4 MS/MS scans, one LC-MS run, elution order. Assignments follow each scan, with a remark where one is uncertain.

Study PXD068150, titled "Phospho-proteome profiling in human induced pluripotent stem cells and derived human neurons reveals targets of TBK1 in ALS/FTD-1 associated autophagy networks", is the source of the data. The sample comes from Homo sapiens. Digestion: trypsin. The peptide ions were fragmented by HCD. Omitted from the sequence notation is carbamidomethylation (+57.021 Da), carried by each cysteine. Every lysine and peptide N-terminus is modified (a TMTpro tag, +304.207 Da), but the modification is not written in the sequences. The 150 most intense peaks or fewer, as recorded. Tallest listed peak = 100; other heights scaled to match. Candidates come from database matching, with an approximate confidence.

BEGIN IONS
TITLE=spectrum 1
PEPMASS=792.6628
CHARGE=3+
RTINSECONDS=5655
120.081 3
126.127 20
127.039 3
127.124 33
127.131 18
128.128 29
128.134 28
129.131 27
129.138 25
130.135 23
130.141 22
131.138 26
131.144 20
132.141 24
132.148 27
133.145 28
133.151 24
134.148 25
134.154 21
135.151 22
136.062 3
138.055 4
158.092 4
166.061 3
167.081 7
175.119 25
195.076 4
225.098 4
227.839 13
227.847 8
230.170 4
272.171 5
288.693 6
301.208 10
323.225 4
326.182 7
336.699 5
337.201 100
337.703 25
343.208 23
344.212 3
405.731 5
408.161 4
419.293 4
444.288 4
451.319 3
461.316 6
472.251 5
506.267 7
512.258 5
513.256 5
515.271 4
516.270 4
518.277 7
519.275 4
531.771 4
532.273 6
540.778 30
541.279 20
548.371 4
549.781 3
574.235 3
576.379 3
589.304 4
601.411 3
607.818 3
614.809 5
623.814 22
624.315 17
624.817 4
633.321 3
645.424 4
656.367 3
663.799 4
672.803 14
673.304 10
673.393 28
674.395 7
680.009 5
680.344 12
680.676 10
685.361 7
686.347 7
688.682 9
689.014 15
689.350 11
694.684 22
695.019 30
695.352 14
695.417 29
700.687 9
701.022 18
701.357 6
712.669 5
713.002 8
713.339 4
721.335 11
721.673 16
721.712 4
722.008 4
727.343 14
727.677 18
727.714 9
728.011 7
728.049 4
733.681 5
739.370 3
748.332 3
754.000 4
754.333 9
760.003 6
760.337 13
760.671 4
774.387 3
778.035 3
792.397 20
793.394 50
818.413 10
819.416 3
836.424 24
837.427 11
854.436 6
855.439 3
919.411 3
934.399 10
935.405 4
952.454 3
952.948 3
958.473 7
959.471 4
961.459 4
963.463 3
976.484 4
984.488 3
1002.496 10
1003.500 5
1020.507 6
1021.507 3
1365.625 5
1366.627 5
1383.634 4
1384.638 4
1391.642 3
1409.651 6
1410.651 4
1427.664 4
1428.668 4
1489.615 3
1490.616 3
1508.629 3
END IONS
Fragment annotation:
175.119 → y1
343.208 → y3
472.251 → y4
934.399 → y8
461.316 → b1
673.393 → b3
337.201 → b3++
405.731 → b4++
506.267 → b7++
158.092 → y1-NH3
326.182 → y3-NH3
739.370 → y7-H3PO4
836.424 → y8-H3PO4
656.367 → b3-NH3
540.778 → b8-H3PO4++
589.304 → b9-H3PO4++
672.803 → b10-H3PO4++
721.335 → b11-H3PO4++
760.003 → precursor-H3PO4+++
126.127 → reporter
127.124 → reporter
127.131 → reporter
128.128 → reporter
128.134 → reporter
129.131 → reporter
129.138 → reporter
130.135 → reporter
130.141 → reporter
131.138 → reporter
131.144 → reporter
132.141 → reporter
132.148 → reporter
133.145 → reporter
133.151 → reporter
134.148 → reporter
134.154 → reporter
135.151 → reporter
337.703 → b3++ M+1
344.212 → y3 M+1
541.279 → b8-H3PO4++ M+1
673.304 → b10-H3PO4++ M+1
674.395 → b3 M+1
760.337 → precursor-H3PO4+++ M+1
760.671 → precursor-H3PO4+++ M+2
837.427 → y8-H3PO4 M+1
935.405 → y8 M+1
Leading candidate: RPDHSGGS(ph)PS(ph)PPTS(ph)EPAR
Estimated confidence: 55%
Lower-ranked matches: RPDHSGGS(ph)PS(ph)PPT(ph)SEPAR, 30%

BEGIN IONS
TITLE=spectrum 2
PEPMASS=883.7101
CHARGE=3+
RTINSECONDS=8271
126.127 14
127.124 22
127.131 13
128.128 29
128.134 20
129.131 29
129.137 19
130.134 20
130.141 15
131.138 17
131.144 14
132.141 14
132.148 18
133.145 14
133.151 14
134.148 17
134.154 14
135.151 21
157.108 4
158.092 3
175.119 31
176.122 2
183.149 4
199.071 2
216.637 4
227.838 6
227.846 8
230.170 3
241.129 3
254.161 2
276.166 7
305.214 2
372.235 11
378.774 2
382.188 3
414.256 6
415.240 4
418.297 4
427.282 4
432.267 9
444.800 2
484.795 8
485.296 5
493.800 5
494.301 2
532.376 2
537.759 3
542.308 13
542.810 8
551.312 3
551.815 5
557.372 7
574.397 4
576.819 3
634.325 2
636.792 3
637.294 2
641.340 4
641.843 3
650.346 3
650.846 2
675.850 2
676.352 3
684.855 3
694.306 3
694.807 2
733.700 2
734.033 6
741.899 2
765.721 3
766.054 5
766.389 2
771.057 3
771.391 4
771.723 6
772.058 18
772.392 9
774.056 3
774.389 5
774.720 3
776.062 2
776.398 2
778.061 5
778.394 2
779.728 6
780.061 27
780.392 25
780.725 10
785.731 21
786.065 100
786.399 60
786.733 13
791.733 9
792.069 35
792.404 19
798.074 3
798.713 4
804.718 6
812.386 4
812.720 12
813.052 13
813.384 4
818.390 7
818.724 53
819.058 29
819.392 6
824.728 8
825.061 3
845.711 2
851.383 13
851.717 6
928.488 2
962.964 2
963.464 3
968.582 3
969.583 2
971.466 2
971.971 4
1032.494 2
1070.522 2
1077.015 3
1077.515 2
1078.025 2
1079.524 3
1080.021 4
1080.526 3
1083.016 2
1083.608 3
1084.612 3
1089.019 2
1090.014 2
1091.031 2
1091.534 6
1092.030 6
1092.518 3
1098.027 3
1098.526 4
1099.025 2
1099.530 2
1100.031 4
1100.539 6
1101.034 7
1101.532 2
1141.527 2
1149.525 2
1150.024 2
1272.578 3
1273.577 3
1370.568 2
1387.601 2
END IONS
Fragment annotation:
175.119 → y1
432.267 → y3
216.637 → y3++
634.325 → y5
382.188 → y6++
418.297 → b1
574.397 → b2
157.108 → y1-H2O
158.092 → y1-NH3
414.256 → y3-H2O
415.240 → y3-NH3
537.759 → y9-H3PO4++
557.372 → b2-NH3
427.282 → b5-H3PO4++
968.582 → b6-H3PO4
484.795 → b6-H3PO4++
1083.608 → b7-H3PO4
542.308 → b7-H3PO4++
305.214 → whole tag
126.127 → reporter
127.124 → reporter
127.131 → reporter
128.128 → reporter
128.134 → reporter
129.131 → reporter
129.137 → reporter
130.134 → reporter
130.141 → reporter
131.138 → reporter
131.144 → reporter
132.141 → reporter
132.148 → reporter
133.145 → reporter
133.151 → reporter
134.148 → reporter
134.154 → reporter
135.151 → reporter
176.122 → y1 M+1
485.296 → b6-H3PO4++ M+1
542.810 → b7-H3PO4++ M+1
969.583 → b6-H3PO4 M+1
1084.612 → b7-H3PO4 M+1
Leading candidate: LRPIS(ph)DDS(ph)ES(ph)IEESDTRR
Estimated confidence: 60%
Lower-ranked matches: LRPIS(ph)DDSES(ph)IEES(ph)DTRR, 25%; LRPIS(ph)DDS(ph)ESIEES(ph)DTRR, 10%

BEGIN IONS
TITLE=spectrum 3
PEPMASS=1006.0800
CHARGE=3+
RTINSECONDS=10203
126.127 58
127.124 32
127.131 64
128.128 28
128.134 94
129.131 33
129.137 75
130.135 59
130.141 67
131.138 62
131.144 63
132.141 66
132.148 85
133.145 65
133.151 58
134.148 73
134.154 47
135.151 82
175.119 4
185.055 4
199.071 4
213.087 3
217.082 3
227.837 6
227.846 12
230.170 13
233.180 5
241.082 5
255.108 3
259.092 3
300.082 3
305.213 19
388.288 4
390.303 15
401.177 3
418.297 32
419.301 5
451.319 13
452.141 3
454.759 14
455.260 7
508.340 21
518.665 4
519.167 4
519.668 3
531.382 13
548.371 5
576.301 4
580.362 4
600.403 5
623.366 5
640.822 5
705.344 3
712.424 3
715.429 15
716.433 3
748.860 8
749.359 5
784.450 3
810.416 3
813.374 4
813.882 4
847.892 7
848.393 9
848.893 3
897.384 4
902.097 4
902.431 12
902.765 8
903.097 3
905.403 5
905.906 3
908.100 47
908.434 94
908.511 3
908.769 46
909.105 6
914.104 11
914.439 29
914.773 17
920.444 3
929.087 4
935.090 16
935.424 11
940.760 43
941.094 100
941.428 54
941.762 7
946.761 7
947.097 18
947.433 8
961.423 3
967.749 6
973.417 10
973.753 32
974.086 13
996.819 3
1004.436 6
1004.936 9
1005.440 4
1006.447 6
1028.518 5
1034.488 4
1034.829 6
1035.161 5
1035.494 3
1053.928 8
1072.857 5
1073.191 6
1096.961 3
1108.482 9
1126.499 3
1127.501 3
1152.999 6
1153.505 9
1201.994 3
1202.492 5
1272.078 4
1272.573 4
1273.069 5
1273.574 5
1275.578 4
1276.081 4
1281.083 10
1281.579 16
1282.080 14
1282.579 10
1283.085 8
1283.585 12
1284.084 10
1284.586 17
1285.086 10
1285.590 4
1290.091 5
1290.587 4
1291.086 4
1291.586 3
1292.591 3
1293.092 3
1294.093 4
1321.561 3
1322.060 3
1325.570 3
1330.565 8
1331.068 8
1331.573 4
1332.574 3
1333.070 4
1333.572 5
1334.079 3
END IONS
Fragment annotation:
451.319 → y1
508.340 → y2
623.366 → y3
908.511 → y5
454.759 → y5++
576.301 → y7++
640.822 → y8++
705.344 → y9++
748.860 → y10++
813.374 → y11++
418.297 → b1
531.382 → b2
847.892 → y12-H3PO4++
905.403 → y13-H3PO4++
600.403 → b3-H3PO4
715.429 → b4-H3PO4
1126.499 → b7-H3PO4
390.303 → a1
973.417 → precursor-H3PO4+++
401.177 → internal DRE
305.213 → whole tag
126.127 → reporter
127.124 → reporter
127.131 → reporter
128.128 → reporter
128.134 → reporter
129.131 → reporter
129.137 → reporter
130.135 → reporter
130.141 → reporter
131.138 → reporter
131.144 → reporter
132.141 → reporter
132.148 → reporter
133.145 → reporter
133.151 → reporter
134.148 → reporter
134.154 → reporter
135.151 → reporter
419.301 → b1 M+1
455.260 → y5++ M+1
716.433 → b4-H3PO4 M+1
749.359 → y10++ M+1
813.882 → y11++ M+1
848.393 → y12-H3PO4++ M+1
848.893 → y12-H3PO4++ M+2
905.906 → y13-H3PO4++ M+1
973.753 → precursor-H3PO4+++ M+1
974.086 → precursor-H3PO4+++ M+2
1127.501 → b7-H3PO4 M+1
Leading candidate: ILS(ph)DS(ph)EDS(ph)ESEEQDREDGK
Estimated confidence: 90%
Mods: phosphorylation on S3, phosphorylation on S5 and phosphorylation on S8
Explained intensity: 59%

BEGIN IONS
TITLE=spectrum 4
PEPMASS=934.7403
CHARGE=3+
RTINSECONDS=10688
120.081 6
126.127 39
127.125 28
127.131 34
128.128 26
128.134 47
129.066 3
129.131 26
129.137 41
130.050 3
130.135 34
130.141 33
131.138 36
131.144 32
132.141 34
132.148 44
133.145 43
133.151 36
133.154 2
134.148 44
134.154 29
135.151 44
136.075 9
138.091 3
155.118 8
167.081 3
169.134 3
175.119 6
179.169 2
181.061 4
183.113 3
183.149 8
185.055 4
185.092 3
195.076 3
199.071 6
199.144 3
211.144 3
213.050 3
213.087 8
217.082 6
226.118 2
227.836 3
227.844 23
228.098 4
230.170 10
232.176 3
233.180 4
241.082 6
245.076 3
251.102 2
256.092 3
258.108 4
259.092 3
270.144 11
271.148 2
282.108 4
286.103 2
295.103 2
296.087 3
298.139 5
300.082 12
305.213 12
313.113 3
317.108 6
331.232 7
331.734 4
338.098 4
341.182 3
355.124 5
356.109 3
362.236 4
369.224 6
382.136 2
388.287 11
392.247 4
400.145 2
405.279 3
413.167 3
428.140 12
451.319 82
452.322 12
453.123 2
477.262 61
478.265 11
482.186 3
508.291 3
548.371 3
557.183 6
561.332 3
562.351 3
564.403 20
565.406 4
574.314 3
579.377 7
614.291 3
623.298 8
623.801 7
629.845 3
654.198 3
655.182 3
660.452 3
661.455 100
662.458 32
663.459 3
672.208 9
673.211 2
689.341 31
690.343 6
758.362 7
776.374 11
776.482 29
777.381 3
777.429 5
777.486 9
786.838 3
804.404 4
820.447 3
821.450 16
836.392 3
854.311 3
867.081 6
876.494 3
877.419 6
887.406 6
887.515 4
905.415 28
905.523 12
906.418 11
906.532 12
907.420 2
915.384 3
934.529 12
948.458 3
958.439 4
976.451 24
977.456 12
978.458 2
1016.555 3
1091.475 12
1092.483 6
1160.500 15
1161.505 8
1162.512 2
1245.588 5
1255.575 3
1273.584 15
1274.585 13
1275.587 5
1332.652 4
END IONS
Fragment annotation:
451.319 → y1
564.403 → y2
661.455 → y3
331.232 → y3++
776.482 → y4
905.523 → y5
362.236 → b1
477.262 → b2
574.314 → b3
689.341 → b4
776.374 → b5
905.415 → b6
976.451 → b7
1091.475 → b8
887.515 → y5-H2O
1016.555 → y6-NH3
508.291 → y6-H2O++
1332.652 → y9-H3PO4
758.362 → b5-H2O
887.406 → b6-H2O
958.439 → b7-H2O
1160.500 → b9-H3PO4
1273.584 → b10-H3PO4
877.419 → a6
948.458 → a7
183.149 → internal PL-CO
185.092 → internal DP-CO
199.071 → internal SE-H2O
211.144 → internal PL
213.087 → internal DP
217.082 → internal SE
245.076 → internal ED
258.108 → internal QE
305.213 → whole tag
126.127 → reporter
127.125 → reporter
127.131 → reporter
128.128 → reporter
128.134 → reporter
129.131 → reporter
129.137 → reporter
130.135 → reporter
130.141 → reporter
131.138 → reporter
131.144 → reporter
132.141 → reporter
132.148 → reporter
133.145 → reporter
133.151 → reporter
133.154 → reporter
134.148 → reporter
134.154 → reporter
135.151 → reporter
331.734 → y3++ M+1
452.322 → y1 M+1
478.265 → b2 M+1
565.406 → y2 M+1
662.458 → y3 M+1
663.459 → y3 M+2
690.343 → b4 M+1
777.381 → b5 M+1
777.486 → y4 M+1
906.418 → b6 M+1
906.532 → y5 M+1
907.420 → b6 M+2
977.456 → b7 M+1
978.458 → b7 M+2
1092.483 → b8 M+1
1161.505 → b9-H3PO4 M+1
1162.512 → b9-H3PO4 M+2
1274.585 → b10-H3PO4 M+1
1275.587 → b10-H3PO4 M+2
Leading candidate: GDPDSEADS(ph)IDS(ph)DQEDPLK as its M+1 isotope
Estimated confidence: 99%
Mods: phosphorylation on S9 and phosphorylation on S12
Explained intensity: 78%